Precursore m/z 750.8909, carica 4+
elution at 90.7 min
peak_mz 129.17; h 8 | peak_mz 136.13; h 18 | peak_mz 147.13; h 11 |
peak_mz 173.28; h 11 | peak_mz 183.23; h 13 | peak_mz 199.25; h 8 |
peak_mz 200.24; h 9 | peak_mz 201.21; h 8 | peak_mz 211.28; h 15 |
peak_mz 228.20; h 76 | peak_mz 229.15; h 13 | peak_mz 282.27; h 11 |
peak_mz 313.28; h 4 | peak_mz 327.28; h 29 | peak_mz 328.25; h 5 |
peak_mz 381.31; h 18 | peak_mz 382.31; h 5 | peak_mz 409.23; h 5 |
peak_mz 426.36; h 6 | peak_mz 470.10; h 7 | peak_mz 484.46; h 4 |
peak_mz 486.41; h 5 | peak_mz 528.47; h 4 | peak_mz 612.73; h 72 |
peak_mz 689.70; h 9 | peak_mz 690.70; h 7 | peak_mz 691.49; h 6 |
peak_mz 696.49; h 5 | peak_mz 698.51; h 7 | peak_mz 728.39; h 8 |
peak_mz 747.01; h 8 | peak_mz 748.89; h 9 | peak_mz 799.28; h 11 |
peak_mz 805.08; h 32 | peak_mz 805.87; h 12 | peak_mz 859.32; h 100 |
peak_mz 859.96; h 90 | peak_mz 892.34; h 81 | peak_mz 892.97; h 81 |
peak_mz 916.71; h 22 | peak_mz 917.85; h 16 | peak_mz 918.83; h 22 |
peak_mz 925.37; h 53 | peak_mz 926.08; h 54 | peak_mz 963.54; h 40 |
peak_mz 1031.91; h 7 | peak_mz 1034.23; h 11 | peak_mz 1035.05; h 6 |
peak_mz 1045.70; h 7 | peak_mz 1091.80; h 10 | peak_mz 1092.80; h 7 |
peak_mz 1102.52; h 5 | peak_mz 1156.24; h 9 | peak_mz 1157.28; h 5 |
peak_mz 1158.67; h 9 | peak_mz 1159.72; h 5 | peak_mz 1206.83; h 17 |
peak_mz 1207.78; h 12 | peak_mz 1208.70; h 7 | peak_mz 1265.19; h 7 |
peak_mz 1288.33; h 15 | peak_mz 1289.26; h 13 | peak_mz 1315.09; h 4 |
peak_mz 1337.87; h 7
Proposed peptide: LNVVYTEDHVFSSEYYSPLRDLLLK
Estimated confidence: 0.99
Other possibilities: -
Elemental formula: C139H210N32O42 | Mass error: +2.1 ppm | Backbone bonds with an ion: 12 of 24 | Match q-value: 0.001
Explained peaks: 129.17 [y1-H2O+], 136.13 [imm. Y], 147.13 [y1+], 200.24 [a2+], 228.20 [b2+], 327.28 [b3+], 409.23 [b4-NH3+], 426.36 [b4+], 484.46 [y8++], 486.41 [y4+], 689.70 [y17+++], 728.39 [y18+++], 799.28 [y13++], 805.08 [y20+++], 859.32 [y21+++], 892.34 [b15++ or y22+++], 925.37 [y23+++], 963.54 [y24+++], 1034.23 [y17++], 1091.80 [y18++], 1156.24 [y19++], 1206.83 [y20++], 1288.33 [y21++], 1337.87 [y22++]

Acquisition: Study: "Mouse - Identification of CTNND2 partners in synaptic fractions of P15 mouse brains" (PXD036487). Species of origin: Mus musculus. Sample conditions: strain: Swiss; material: brain synaptic membrane fraction; time: postnatal day 15. Proteins were digested with trypsin. Fragmentation: HCD; instrument: Orbitrap Fusion. Fragment tolerance: 0.5 m/z.